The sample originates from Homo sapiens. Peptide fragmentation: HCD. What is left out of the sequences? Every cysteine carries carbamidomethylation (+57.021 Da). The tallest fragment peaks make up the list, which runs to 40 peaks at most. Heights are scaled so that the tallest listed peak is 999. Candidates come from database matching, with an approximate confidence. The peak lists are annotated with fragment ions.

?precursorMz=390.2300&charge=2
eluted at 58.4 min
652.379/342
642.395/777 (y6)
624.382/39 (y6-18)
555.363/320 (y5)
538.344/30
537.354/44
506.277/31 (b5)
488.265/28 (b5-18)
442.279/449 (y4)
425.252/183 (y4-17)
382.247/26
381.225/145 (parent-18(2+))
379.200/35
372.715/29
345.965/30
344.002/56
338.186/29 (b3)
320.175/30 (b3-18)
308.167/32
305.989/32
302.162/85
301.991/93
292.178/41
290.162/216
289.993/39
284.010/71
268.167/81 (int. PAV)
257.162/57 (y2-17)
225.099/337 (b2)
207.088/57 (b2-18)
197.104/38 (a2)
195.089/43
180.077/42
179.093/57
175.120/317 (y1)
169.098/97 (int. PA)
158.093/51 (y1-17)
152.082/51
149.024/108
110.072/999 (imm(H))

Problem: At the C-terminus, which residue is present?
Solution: The residue is arginine (R).

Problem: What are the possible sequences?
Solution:
#1 HSLPAVR: firm, 99%

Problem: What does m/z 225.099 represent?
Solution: The peak at m/z 225.099 comes from b2, that is, the first 2 residues (HS), charge 1+.

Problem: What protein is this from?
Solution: 26S proteasome non-ATPase regulatory subunit 6 (PSMD6, Q15008), residues 251 to 257.